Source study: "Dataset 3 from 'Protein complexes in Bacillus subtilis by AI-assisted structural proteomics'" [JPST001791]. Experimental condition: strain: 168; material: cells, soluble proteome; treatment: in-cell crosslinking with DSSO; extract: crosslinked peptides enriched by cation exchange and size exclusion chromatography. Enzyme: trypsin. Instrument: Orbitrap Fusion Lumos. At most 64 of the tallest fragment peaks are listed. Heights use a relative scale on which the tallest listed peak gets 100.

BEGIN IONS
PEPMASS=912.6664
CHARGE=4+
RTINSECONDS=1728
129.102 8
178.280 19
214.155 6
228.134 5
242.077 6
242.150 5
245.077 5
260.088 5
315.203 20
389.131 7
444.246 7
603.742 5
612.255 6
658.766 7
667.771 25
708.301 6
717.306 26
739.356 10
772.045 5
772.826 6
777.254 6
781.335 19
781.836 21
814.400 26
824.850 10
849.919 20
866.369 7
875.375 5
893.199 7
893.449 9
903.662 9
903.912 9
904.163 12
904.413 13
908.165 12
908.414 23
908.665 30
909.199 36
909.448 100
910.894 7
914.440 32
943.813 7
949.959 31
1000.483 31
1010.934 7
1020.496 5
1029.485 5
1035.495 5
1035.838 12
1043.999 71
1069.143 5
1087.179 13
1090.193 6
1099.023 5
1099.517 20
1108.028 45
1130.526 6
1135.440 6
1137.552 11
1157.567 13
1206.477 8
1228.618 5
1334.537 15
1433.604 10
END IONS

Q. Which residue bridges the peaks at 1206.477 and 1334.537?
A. gap=128.060; residue=glutamine (Q); residue mass=128.059

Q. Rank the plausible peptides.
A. GSDESDDAKTEAQVQSTAEAGQDVAKEEQAQEPAK, 99%

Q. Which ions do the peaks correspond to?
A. 129.102 is y1-H2O | 228.134 is internal QV | 242.077 is b3-H2O | 245.077 is internal DE | 260.088 is b3 | 315.203 is y3 | 389.131 is b4 | 444.246 is y4 | 603.742 is b12++ | 658.766 is b13-H2O++ | 667.771 is b13++ | 708.301 is b14-H2O++ | 717.306 is b14++ | 772.045 is y22+++ | 772.826 is b15-NH3++ | 777.254 is b8 | 781.335 is b15++ | 781.836 is b15++ isotope | 814.400 is y15++ | 824.850 is b16++ | 849.919 is y16++ | 866.369 is b17-H2O++ | 875.375 is b17++ | 908.165 is prec-H2O++++ | 908.414 is prec-NH3++++ | 908.665 is prec-NH3++++ isotope | 910.894 is b18++ | 914.440 is y17++ | 949.959 is y18++ | 1000.483 is y19++ | 1010.934 is b20++ | 1029.485 is y9 | 1035.495 is y20-NH3++ | 1043.999 is y20++ | 1087.179 is y31+++ | 1099.023 is y21-H2O++ | 1099.517 is y21-NH3++ | 1108.028 is y21++ | 1135.440 is b11 | 1206.477 is b12 | 1228.618 is y11 | 1334.537 is b13 | 1433.604 is b14